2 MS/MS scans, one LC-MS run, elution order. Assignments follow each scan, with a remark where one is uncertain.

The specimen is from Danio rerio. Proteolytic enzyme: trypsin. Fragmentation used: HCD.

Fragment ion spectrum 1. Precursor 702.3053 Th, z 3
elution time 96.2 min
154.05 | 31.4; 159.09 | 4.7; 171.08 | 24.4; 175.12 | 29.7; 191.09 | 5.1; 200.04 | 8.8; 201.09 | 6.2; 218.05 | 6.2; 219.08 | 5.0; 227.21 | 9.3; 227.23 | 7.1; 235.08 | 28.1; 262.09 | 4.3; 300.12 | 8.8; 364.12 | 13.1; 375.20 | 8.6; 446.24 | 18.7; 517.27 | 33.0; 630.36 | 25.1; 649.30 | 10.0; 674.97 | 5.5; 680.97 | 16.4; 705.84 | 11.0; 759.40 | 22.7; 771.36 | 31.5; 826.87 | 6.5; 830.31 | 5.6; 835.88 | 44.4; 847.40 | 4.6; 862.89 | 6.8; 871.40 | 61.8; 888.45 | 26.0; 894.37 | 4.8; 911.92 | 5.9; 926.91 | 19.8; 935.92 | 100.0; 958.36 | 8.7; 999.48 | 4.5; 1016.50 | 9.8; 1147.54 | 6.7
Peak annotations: no assignments
Possible peptides: unassigned

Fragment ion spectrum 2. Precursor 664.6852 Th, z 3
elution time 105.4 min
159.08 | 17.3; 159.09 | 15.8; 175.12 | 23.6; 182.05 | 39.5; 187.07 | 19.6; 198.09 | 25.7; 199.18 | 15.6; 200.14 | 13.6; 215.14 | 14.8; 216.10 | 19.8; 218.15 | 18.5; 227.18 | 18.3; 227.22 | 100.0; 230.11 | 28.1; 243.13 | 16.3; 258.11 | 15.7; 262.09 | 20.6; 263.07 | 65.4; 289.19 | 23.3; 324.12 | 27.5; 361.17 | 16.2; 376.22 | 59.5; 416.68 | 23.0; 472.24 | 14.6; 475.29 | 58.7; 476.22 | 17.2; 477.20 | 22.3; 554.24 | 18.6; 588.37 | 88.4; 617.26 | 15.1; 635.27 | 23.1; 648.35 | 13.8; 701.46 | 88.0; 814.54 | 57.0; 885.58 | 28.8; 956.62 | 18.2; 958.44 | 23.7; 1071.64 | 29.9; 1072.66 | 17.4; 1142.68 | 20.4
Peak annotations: 218.15 (y2); 289.19 (y3); 376.22 (y4); 475.29 (y5); 588.37 (y6); 701.46 (y7); 814.54 (y8); 885.58 (y9); 956.62 (y10); 1071.64 (y11); 1142.68 (y12); 263.07 (b2); 477.20 (b4); 635.27 (b6); 200.14 (y2-18); 617.26 (b6-18); 159.08 (internal-TG); 187.07 (internal-AD); 198.09 (internal-SQ-18); 199.18 (internal-LL-28); 215.14 (internal-IT); 216.10 (internal-SQ); 227.18 (internal-LL); 230.11 (internal-SAA); 258.11 (internal-ADA)
Possible peptides: {"N(+0.98)M(+15.99)ITGTSQADAALLIVSAAK": 0.95}
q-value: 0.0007
Residues the ladder does not order: N1-M2, I3-T4, G5-T6, S7-Q8, A19-K20